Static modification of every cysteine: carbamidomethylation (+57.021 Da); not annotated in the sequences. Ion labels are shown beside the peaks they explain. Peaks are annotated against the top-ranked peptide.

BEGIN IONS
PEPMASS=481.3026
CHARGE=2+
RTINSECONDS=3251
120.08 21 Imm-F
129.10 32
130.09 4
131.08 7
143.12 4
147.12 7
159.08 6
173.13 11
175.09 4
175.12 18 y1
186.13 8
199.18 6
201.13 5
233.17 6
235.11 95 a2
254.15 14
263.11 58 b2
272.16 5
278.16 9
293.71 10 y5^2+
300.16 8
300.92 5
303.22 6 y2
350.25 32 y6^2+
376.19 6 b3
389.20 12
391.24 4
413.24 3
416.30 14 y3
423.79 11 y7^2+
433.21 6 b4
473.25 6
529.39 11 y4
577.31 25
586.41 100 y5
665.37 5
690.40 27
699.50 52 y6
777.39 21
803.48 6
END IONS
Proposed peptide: DFLGLLKR, probability 99%
Molecular formula: C45H76N12O11
Share of listed intensity explained: 64%
Backbone bonds with an ion: 7 of 7
Neutral mass: 960.591 Da

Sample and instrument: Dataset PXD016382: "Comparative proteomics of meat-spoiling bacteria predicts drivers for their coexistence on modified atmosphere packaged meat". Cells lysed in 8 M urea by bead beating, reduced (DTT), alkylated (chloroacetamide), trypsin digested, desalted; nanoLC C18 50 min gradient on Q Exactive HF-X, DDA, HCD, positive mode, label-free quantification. Sample conditions: material: bacterial cells; medium: meat simulation medium; time: exponential growth phase. For digestion, trypsin was used. Spectra were recorded on Q Exactive HF-X using HCD fragmentation.